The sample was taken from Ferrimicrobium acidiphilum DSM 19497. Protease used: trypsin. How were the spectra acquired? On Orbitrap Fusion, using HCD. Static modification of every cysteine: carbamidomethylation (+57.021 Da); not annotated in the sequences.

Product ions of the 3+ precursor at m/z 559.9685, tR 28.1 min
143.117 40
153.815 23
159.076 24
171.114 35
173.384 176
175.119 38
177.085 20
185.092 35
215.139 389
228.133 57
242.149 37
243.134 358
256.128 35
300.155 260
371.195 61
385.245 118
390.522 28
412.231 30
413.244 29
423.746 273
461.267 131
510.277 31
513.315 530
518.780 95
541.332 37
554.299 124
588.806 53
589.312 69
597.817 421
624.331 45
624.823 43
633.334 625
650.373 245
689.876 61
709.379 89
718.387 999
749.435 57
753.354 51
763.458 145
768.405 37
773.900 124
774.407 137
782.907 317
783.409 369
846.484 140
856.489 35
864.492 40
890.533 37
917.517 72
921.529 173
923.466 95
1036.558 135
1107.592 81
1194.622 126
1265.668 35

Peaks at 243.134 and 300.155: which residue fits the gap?
The residue matching the gap of 57.021 is glycine (G), residue mass 57.021.

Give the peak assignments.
{"175.12": "y_1", "513.32": "y_4", "650.37": "y_5", "763.46": "y_6", "921.53": "y_8", "461.27": "y_8²⁺", "1036.56": "y_9", "518.78": "y_9²⁺", "1107.59": "y_10", "554.30": "y_10²⁺", "1194.62": "y_11", "597.82": "y_11²⁺", "1265.67": "y_12", "633.33": "y_12²⁺", "689.88": "y_13²⁺", "718.39": "y_14²⁺", "782.91": "y_15²⁺", "243.13": "b_2", "300.16": "b_3", "413.24": "b_4", "588.81": "y_11-H2O²⁺", "624.82": "y_12-NH3²⁺", "709.38": "y_14-H2O²⁺", "773.90": "y_15-H2O²⁺", "624.33": "b_7-H2O", "215.14": "a_2", "385.25": "a_4", "143.12": "internal-GL-CO", "159.08": "internal-AS", "171.11": "internal-GL", "242.15": "internal-LQ", "371.20": "internal-EGLA", "589.31": "y_11-H2O²⁺ 13C", "774.41": "y_15-H2O²⁺ 13C", "783.41": "y_15²⁺ 13C"}

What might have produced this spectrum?
IEGLASADGTLHPLQR, 99%

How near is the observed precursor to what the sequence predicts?
The calculated value is m/z 559.9688, and the resulting error is -0.5 ppm.

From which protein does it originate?
Carbon monoxide dehydrogenase small chain (coxS, A0A0D8FWN7), residues 74 to 89.

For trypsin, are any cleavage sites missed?
No site was missed.